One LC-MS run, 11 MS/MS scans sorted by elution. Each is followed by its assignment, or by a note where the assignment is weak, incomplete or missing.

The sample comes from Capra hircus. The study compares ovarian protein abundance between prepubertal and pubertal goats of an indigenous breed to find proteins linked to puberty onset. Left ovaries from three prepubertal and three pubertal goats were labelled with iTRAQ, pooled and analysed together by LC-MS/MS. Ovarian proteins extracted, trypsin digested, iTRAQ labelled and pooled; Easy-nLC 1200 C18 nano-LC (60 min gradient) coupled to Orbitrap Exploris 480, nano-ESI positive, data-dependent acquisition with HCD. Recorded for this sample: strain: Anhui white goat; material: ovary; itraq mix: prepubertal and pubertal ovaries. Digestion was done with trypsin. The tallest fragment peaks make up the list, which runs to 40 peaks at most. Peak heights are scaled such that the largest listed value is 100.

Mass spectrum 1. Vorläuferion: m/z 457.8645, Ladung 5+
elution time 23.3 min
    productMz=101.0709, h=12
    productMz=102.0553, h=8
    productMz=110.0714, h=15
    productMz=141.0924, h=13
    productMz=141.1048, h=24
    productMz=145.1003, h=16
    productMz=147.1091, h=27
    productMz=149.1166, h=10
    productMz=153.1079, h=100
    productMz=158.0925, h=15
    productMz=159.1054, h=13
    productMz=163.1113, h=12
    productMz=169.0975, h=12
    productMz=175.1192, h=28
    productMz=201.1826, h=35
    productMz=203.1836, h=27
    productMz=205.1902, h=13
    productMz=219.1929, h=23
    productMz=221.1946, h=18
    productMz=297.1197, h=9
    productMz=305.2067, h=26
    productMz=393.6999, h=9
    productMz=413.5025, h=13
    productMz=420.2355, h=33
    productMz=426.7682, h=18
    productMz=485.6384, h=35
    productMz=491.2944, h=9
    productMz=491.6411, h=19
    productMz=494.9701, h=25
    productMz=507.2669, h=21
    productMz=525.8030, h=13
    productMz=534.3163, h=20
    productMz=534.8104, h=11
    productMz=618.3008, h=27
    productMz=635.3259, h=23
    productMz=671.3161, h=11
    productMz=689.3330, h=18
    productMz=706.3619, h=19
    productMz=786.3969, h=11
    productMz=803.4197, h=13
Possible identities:
- [iTRAQ8plex]-DK[iTRAQ8plex]ES[Dehydrated]K[iTRAQ8plex]PAQGQFR, probability 0.85
Calculated mass: 2284.3056 Da; Precursor error: -8.5 ppm; Observed mass: 2284.286 Da; Stretches of unproven order: G9-F11
Fragment matches:
y1: 175.1192
y4: 507.2669
y5: 635.3259
y6: 706.3619
y7: 803.4197
b1: 420.2355
b2²⁺: 426.7682
b3²⁺: 491.2944
b4²⁺: 525.8030
b5³⁺: 494.9701
y1-NH3: 158.0925
y5-NH3: 618.3008
y6-NH3: 689.3330
y7-NH3: 786.3969
y7-NH3²⁺: 393.6999
Q immonium: 101.0709
E immonium: 102.0553

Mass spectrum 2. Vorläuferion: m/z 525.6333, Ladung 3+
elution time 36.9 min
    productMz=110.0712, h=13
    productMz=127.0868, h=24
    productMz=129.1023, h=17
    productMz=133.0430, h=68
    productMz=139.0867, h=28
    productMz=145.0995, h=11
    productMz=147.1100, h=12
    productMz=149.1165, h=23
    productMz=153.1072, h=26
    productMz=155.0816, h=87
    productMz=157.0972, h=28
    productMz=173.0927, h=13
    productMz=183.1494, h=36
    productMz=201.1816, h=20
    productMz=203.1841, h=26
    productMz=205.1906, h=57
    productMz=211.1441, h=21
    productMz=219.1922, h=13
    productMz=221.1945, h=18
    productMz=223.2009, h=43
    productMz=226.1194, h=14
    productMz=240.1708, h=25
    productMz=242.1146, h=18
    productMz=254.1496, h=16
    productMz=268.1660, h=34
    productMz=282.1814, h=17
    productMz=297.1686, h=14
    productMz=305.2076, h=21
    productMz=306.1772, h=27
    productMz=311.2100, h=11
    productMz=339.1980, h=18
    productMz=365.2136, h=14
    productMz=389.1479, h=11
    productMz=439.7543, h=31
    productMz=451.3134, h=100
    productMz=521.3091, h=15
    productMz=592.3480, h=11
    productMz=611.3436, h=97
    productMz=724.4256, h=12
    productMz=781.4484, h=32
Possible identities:
- VGPLATASPGLC[Carbamidomethyl]K[iTRAQ8plex], probability 0.99
Calculated mass: 1573.8805 Da; Precursor error: -1.5 ppm; Protein's organism: Capra hircus; Observed mass: 1573.878 Da; Stretches of unproven order: V1-G2, L4-S8
Fragment matches:
y1: 451.3134
y2: 611.3436
y2²⁺: 306.1772
y3: 724.4256
y4: 781.4484
y5²⁺: 439.7543
b2: 157.0972
b3: 254.1496
b2-H2O: 139.0867
b6-H2O: 521.3091
b7-H2O: 592.3480
a2: 129.1023
internal GPL: 268.1660
internal PLA: 282.1814
internal GPLA: 339.1980
C(cam) immonium: 133.0430

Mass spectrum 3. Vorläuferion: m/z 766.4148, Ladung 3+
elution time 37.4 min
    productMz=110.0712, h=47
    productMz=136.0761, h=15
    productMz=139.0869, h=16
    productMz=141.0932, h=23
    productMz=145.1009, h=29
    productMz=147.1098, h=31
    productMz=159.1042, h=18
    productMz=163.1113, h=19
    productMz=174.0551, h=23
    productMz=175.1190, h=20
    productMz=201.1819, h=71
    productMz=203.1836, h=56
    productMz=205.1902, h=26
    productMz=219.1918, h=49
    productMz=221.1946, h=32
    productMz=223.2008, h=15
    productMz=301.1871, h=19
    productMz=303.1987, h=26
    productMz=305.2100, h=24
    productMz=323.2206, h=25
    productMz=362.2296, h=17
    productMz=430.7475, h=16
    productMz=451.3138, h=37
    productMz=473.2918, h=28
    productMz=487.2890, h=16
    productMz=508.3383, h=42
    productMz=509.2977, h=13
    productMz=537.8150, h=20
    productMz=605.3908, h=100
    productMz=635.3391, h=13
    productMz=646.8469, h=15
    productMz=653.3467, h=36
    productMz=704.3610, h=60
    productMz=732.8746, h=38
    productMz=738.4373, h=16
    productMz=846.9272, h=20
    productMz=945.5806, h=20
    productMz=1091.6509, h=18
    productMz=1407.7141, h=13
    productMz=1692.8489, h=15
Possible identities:
- [iTRAQ8plex]-NRPTSITW[Dioxidation]DGLDPGK[iTRAQ8plex], probability 0.90
Calculated mass: 2296.2273 Da; Precursor error: -2.0 ppm; Observed mass: 2296.223 Da; Stretches of unproven order: N1-S5, L11-D12
Fragment matches:
y1: 451.3138
y2: 508.3383
y3: 605.3908
y3²⁺: 303.1987
b5²⁺: 430.7475
b6²⁺: 487.2890
b7²⁺: 537.8150
b8²⁺: 646.8469
b9: 1407.7141
b9²⁺: 704.3610
b10²⁺: 732.8746
b12: 1692.8489
b12²⁺: 846.9272
intact tag: 305.2100

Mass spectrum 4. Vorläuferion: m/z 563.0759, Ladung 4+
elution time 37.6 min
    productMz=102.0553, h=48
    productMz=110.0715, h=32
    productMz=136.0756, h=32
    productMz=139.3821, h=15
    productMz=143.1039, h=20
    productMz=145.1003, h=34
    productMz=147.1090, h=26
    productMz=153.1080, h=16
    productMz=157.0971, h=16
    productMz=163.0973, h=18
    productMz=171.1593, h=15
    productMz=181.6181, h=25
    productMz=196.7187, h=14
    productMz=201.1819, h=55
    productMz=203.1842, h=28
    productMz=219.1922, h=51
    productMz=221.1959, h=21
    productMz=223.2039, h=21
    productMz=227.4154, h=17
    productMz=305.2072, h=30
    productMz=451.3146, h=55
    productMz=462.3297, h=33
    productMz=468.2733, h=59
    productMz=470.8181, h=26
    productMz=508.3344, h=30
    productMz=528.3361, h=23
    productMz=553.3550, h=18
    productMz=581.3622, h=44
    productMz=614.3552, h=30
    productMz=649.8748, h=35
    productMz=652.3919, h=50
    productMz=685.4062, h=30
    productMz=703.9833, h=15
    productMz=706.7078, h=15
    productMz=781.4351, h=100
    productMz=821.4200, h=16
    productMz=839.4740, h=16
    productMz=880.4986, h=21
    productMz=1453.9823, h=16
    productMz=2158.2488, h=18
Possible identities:
- [iTRAQ8plex]-YLAEVAAGDD[Carbamidomethyl]K[iTRAQ8plex]K[iTRAQ8plex], probability 0.70
Observed mass: 2248.274 Da
Fragment matches:
y1: 451.3146
y3²⁺: 528.3361
y5²⁺: 614.3552
y6²⁺: 649.8748
b1: 468.2733
b2: 581.3622
b3: 652.3919
b4: 781.4351
b5: 880.4986
a2: 553.3550
E immonium: 102.0553
Y immonium: 136.0756

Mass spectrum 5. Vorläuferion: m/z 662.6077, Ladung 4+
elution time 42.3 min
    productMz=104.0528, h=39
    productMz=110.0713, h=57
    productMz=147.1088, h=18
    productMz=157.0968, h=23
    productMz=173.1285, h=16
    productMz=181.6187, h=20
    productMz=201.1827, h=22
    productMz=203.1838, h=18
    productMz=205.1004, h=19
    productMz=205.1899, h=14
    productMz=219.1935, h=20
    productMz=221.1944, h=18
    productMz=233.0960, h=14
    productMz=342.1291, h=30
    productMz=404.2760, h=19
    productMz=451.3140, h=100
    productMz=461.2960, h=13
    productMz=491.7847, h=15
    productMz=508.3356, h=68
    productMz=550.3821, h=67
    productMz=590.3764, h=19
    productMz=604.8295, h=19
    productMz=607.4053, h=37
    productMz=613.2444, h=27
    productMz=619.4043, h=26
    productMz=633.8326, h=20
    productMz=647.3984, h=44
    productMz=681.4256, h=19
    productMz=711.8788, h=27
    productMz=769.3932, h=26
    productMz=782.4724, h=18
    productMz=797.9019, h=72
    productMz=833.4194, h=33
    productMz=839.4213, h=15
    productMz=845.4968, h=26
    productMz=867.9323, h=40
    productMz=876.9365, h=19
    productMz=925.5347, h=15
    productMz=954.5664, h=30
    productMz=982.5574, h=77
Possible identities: none found
Observed mass: 2646.402 Da

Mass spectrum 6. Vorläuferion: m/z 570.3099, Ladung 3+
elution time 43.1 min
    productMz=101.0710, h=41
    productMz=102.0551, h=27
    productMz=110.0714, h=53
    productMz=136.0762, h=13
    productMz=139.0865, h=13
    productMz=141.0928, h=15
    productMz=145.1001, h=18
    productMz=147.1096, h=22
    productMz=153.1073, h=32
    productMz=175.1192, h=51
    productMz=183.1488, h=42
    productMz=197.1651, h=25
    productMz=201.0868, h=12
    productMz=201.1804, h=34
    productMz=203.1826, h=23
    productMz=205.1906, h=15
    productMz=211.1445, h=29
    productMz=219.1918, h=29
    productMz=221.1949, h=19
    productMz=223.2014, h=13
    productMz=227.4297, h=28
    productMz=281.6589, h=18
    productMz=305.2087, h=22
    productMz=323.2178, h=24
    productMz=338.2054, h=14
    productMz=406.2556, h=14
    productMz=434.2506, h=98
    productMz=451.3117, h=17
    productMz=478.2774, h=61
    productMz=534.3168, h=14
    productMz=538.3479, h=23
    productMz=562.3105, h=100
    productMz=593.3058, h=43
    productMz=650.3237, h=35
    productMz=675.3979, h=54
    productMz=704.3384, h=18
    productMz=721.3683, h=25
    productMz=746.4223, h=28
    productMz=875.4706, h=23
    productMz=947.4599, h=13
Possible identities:
- [iTRAQ8plex]-EQLAELQN[Deamidated]GFVR, probability 0.99
Calculated mass: 1707.9099 Da; Precursor error: -1.2 ppm; Observed mass: 1707.908 Da; Stretches of unproven order: G9-V11
Fragment matches:
y1: 175.1192
y4: 478.2774
y5: 593.3058
y6: 721.3683
b1: 434.2506
b2: 562.3105
b3: 675.3979
b4: 746.4223
b5: 875.4706
y6-NH3: 704.3384
a1: 406.2556
a2: 534.3168
internal AE: 201.0868
Q immonium: 101.0710
E immonium: 102.0551

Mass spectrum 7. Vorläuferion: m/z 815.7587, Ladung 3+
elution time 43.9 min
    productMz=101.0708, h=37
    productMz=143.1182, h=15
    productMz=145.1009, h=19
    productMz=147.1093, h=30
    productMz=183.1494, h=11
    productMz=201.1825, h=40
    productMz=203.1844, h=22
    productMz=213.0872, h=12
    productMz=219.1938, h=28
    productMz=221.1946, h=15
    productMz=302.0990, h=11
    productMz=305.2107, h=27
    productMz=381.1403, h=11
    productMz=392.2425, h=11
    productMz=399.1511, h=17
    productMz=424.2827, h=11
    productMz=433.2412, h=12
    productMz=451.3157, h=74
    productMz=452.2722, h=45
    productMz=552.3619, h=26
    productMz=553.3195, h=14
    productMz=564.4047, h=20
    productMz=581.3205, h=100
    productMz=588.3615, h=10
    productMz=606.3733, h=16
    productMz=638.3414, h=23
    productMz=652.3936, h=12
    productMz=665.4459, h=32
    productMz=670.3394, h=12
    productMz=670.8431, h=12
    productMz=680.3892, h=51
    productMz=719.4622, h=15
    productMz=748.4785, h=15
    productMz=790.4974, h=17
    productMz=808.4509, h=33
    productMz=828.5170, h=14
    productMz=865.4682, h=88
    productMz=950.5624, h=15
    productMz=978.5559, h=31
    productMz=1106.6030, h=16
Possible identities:
- [iTRAQ8plex]-FEVQGLQPN[Deamidated]GEEM[Oxidation]TLK[iTRAQ8plex], probability 0.90
Calculated mass: 2444.2719 Da; Precursor error: -7.2 ppm; Protein's organism: Capra hircus; Observed mass: 2444.254 Da; Stretches of unproven order: P8-M13
Fragment matches:
y1: 451.3157
y2: 564.4047
y3: 665.4459
y9²⁺: 670.3394
b1: 452.2722
b2: 581.3205
b3: 680.3892
b4: 808.4509
b5: 865.4682
b6: 978.5559
b7: 1106.6030
y4-CH4SO: 748.4785
y9-CH4SO²⁺: 638.3414
a1: 424.2827
a2: 553.3195
a3: 652.3936
a6: 950.5624
internal PN[Deamidated]: 213.0872
internal N[Deamidated]GE: 302.0990
internal PN[Deamidated]GE: 399.1511
Q immonium: 101.0708
intact tag: 305.2107
y9²⁺ 13C: 670.8431

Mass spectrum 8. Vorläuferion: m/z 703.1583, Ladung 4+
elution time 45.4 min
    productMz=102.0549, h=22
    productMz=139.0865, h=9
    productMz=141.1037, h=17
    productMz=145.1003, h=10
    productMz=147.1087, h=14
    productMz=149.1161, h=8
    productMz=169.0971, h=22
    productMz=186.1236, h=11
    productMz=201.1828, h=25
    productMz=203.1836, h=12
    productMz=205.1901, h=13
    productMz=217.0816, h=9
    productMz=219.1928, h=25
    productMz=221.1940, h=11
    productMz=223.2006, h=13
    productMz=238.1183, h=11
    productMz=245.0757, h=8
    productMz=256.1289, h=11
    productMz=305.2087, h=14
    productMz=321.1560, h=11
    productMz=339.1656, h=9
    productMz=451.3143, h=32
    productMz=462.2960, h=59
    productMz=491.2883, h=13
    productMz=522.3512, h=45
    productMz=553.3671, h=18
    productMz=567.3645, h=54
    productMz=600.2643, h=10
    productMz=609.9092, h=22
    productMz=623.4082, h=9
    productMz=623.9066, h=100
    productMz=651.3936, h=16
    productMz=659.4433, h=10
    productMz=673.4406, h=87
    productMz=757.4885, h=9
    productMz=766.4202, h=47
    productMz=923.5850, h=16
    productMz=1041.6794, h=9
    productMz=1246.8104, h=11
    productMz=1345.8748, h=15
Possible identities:
- [iTRAQ8plex]-WK[iTRAQ8plex]PLLVPASTENVN[Deamidated]EAK[iTRAQ8plex], probability 0.98
Calculated mass: 2808.6154 Da; Precursor error: -4.0 ppm; Observed mass: 2808.604 Da; Stretches of unproven order: P3-L4, P7-A8, S9-V13
Fragment matches:
y1: 451.3143
y2: 522.3512
y3: 651.3936
y4: 766.4202
b1: 491.2883
b2: 923.5850
b2²⁺: 462.2960
b4²⁺: 567.3645
b5: 1246.8104
b5²⁺: 623.9066
b6: 1345.8748
b6²⁺: 673.4406
b8²⁺: 757.4885
internal PA: 169.0971
internal N[Deamidated]E-CO: 217.0816
internal PAS-H2O: 238.1183
internal N[Deamidated]E: 245.0757
internal PAS: 256.1289
E immonium: 102.0549
intact tag: 305.2087

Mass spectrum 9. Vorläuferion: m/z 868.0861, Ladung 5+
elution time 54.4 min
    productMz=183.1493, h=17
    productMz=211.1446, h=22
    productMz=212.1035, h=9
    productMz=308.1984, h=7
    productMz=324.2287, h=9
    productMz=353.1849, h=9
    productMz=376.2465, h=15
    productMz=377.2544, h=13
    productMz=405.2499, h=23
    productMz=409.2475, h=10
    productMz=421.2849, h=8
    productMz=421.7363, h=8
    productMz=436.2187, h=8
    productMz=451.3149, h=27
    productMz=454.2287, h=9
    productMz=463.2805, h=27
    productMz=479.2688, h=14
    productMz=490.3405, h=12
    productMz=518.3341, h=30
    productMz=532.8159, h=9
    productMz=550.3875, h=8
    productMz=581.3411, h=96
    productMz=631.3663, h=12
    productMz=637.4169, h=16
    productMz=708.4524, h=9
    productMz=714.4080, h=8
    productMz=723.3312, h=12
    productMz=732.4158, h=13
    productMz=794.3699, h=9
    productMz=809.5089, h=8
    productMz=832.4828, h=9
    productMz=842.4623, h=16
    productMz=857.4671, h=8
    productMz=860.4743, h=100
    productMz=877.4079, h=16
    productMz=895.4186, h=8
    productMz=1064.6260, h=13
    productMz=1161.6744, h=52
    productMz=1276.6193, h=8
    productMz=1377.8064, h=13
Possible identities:
- [iTRAQ8plex]-ASPATQPPPLLPPSATGPDATVGGPAPTPLLPPSATASVK[iTRAQ8plex] via the M+1 peak, probability 0.90
Calculated mass: 4334.3987 Da; Protein's organism: Capra hircus; Observed mass: 4335.394 Da (M+1 peak); Stretches of unproven order: P3-A4, P7-L11, P12-L31, P33-A35
Fragment matches:
y1: 451.3149
y2: 550.3875
y3: 637.4169
y4: 708.4524
y5: 809.5089
y5²⁺: 405.2499
y8: 1064.6260
y8²⁺: 532.8159
y9: 1161.6744
y9²⁺: 581.3411
b1: 376.2465
b2: 463.2805
b4: 631.3663
b5: 732.4158
b6: 860.4743
b11: 1377.8064
b5-H2O: 714.4080
b6-H2O: 842.4623
a6: 832.4828
internal PL-CO: 183.1493
internal PL: 211.1446
internal GGP: 212.1035
internal PPL: 308.1984
internal PLL: 324.2287
internal PPSAT: 454.2287
internal PPPLL: 518.3341

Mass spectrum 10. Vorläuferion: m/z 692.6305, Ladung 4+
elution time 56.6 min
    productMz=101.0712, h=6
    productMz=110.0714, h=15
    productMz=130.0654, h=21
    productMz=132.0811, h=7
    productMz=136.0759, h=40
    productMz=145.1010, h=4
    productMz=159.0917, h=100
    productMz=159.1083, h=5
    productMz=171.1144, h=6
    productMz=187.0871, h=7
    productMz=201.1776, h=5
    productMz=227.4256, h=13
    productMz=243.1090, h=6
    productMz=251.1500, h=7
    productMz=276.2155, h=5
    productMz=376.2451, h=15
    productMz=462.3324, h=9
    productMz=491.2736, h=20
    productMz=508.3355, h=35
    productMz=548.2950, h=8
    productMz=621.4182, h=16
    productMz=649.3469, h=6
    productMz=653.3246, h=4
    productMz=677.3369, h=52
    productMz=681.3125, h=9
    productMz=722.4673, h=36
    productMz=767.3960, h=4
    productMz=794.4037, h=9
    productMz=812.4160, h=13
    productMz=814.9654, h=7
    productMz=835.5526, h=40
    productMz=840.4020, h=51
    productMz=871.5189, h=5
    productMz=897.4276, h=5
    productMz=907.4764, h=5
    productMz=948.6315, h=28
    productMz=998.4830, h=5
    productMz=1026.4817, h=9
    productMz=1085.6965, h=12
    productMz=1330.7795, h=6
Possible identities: unassigned
Observed mass: 2766.493 Da

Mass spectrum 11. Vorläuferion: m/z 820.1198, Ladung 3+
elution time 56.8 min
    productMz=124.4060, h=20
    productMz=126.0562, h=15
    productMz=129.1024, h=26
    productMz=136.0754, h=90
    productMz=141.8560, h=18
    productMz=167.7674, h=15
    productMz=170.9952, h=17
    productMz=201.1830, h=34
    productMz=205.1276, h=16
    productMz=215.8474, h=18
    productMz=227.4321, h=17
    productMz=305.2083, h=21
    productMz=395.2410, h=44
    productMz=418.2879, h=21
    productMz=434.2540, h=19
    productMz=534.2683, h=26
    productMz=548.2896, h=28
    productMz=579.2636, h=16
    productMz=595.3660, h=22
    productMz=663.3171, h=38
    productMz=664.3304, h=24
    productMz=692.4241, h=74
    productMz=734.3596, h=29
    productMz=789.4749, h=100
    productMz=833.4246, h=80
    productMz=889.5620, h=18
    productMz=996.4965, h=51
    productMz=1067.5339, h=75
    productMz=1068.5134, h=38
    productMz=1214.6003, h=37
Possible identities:
- [iTRAQ8plex]-ENN[Deamidated]AVYAFLGLTAPPGSK[iTRAQ8plex], probability 0.85
- [iTRAQ8plex]-EN[Deamidated]NAVYAFLGLTAPPGSK[iTRAQ8plex], probability 0.10
The doubt is over which residue is modified.
Calculated mass: 2457.3365 Da; Precursor error: +0.4 ppm; Protein's organism: Capra hircus; Observed mass: 2457.338 Da; Stretches of unproven order: L9-A13, G16-K18
Fragment matches (best match):
y3: 595.3660
y4: 692.4241
y5: 789.4749
y5²⁺: 395.2410
b1: 434.2540
b2: 548.2896
b3: 663.3171
b4: 734.3596
b5: 833.4246
b6: 996.4965
b7: 1067.5339
b8: 1214.6003
Y immonium: 136.0754